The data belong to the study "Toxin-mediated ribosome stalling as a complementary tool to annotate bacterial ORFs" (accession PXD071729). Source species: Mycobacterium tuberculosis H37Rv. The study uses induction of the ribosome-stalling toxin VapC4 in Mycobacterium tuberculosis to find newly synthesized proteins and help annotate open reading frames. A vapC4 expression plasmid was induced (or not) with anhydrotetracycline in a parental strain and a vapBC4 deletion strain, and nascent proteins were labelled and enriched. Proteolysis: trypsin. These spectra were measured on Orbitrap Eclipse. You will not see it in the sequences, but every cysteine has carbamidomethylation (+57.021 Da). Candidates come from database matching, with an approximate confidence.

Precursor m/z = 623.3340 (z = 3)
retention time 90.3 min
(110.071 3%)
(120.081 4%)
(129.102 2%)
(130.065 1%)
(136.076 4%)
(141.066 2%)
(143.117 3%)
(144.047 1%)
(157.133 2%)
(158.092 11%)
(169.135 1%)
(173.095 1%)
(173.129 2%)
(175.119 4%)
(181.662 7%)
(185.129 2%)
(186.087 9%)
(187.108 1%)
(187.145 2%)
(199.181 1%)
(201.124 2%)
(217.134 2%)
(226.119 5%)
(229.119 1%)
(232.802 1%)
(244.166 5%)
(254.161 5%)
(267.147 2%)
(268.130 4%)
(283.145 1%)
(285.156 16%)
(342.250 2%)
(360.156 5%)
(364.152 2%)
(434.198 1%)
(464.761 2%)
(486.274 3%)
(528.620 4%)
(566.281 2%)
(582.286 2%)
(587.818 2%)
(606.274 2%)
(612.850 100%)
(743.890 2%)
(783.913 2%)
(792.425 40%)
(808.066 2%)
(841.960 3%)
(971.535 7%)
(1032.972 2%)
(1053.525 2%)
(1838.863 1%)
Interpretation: NAVPFDPRPPMITSGLR (prob. 0.90)
Modified residues: none
Formula: C83H134N24O23S
Backbone bonds with an ion: 6 of 16
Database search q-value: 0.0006
Protein: Serine hydroxymethyltransferase 2 (glyA2, P9WGI7)
Organism: Mycobacterium tuberculosis
Matched peaks: 120.081 imm F | 158.092 a2 | 175.119 y1 | 186.087 b2 | 254.161 int. PR | 267.147 b3-18 | 268.130 b3-17 | 285.156 b3 | 360.156 int. PFD | 486.274 y9^2+ | 528.620 y14^3+ | 612.850 y11^2+ | 743.890 y13^2+ | 783.913 y14-17^2+ | 792.425 y14^2+ | 841.960 y15^2+ | 971.535 y9